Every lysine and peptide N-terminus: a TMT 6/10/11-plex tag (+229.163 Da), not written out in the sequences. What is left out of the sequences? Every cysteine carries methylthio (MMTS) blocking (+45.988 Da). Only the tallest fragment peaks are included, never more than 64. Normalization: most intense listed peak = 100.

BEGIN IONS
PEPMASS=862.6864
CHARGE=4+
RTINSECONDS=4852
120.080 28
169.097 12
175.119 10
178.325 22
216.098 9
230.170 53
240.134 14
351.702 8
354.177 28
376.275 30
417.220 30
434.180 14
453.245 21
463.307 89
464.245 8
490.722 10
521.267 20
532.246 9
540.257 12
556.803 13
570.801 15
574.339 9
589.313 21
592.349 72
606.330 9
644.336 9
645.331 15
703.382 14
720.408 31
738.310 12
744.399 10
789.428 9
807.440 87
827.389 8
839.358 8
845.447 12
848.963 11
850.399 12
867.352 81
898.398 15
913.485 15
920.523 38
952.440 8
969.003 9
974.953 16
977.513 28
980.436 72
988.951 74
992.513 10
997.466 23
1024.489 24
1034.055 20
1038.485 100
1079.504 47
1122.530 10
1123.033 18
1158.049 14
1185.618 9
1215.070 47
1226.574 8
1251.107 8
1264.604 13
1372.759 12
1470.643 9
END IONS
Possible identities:
  GSNTCELVFEDCKVPAANVLSQESK | 99%
Mods: only the fixed ones
Calculated monoisotopic mass: 3446.7163 Da
Precursor mass error: +0.1 ppm
Bond coverage: 18 of 24
Fragment matches:
| m/z | ion |
|---|---|
| 120.080 | imm. F |
| 169.097 | int. PA |
| 216.098 | int. NT |
| 230.170 | tag ion |
| 240.134 | int. PAA |
| 351.702 | y4-H2O++ |
| 354.177 | int. PAAN |
| 376.275 | y1 |
| 453.245 | int. PAANV |
| 463.307 | y2 |
| 574.339 | y3-H2O |
| 589.313 | b4 |
| 592.349 | y3 |
| 606.330 | int. CKV |
| 703.382 | y4-NH3 |
| 720.408 | y4 |
| 738.310 | b5 |
| 789.428 | y5-H2O |
| 807.440 | y5 |
| 839.358 | a6 |
| 867.352 | b6 |
| 920.523 | y6 |
| 952.440 | a7 |
| 980.436 | b7 |
| 988.951 | b13++ |
| 1038.485 | b14++ |
| 1079.504 | b8 |
| 1122.530 | b16++ |
| 1123.033 | b16++ 13C |
| 1158.049 | b17++ |
| 1215.070 | b18++ |
| 1226.574 | b9 |
| 1264.604 | b19++ |
| 1372.759 | y11 |
| 1470.643 | b11 |

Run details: Sample organism: Mus musculus. Sample details: strain: C57BL/6J; material: quadriceps muscle; extract: TiO2 phosphopeptide enrichment (acetyl-lysine flow-through); sex: female; mixed groups: young, aged, aged + Corylin, pooled reference. Peptides were generated by digestion with trypsin. Data were collected on Orbitrap Fusion Lumos.